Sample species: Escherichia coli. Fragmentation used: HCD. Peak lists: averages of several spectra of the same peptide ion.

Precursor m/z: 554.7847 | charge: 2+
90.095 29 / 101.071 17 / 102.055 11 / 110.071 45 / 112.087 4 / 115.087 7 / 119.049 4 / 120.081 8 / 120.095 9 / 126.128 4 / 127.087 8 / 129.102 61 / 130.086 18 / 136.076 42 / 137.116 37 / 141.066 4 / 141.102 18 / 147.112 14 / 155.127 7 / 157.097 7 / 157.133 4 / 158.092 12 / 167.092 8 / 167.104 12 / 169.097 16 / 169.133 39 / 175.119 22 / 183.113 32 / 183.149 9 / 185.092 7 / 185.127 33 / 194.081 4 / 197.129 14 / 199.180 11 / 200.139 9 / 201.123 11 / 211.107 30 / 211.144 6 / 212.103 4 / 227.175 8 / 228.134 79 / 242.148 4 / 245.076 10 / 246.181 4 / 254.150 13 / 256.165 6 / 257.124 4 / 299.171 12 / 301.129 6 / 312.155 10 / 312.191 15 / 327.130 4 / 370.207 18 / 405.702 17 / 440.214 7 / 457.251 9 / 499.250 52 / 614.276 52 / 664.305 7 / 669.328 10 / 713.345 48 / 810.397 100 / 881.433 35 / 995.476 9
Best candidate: LNAPVDEQGR(+10)
Probability: 0.99
Other contenders: nothing close
Elemental formula: C39[13C]6H75N11[15N]4O17
Monoisotopic mass: 1107.5548 Da
Intensity explained: 54%
Cleavages seen: 9 of 9
Protein match: Phosphate acetyltransferase (pta, P0A9M8)
Protein positions: 175-184
Taxon: Escherichia coli
Peak labels: y1 = 185.127, y2 = 242.148, y3 = 370.207, y4 = 499.250, y5 = 614.276, y6 = 713.345, y7 = 810.397, y7++ = 405.702, y8 = 881.433, y9 = 995.476, b2 = 228.134, b3 = 299.171, b2-NH3 = 211.107, a2 = 200.139, int. AP-CO = 141.102, int. AP = 169.097, int. PV-CO = 169.133, int. PV = 197.129, int. DE = 245.076, int. PVD = 312.155, Imm-Q = 101.071, Imm-E = 102.055